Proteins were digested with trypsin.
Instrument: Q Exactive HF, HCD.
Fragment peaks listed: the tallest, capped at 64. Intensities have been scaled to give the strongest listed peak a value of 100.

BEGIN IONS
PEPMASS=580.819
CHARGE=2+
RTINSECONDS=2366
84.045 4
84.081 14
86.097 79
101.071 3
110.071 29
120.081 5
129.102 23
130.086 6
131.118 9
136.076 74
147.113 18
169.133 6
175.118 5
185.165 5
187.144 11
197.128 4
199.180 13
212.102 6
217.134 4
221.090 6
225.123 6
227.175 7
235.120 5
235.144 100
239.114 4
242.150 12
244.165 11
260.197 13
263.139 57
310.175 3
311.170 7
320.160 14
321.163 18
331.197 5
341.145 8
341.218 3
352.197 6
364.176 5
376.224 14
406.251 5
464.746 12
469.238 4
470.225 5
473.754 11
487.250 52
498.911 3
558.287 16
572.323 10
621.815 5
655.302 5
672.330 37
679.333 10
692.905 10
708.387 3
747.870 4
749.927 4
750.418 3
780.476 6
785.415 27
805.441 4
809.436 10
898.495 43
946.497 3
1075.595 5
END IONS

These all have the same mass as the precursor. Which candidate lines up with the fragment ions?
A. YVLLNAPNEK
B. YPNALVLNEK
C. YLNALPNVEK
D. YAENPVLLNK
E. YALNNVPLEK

The answer is A, YVLLNAPNEK.

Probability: 0.99
Labelled peaks:
| m/z | ion |
|---|---|
| 84.045 | imm(E-H2O) |
| 84.081 | imm(K-NH3) |
| 86.097 | imm(L/I) |
| 129.102 | y(1)-H2O |
| 130.086 | y(1)-NH3 |
| 136.076 | imm(Y) |
| 147.113 | y(1) |
| 199.180 | internal LL-CO |
| 212.102 | internal PN |
| 227.175 | internal LL |
| 235.144 | a(2) |
| 263.139 | b(2) |
| 341.145 | internal PNE |
| 341.218 | internal LLN |
| 376.224 | b(3) |
| 469.238 | y(4)-H2O |
| 470.225 | y(4)-NH3 |
| 487.250 | y(4) |
| 558.287 | y(5) |
| 655.302 | y(6)-NH3 |
| 672.330 | y(6) |
| 785.415 | y(7) |
| 898.495 | y(8) |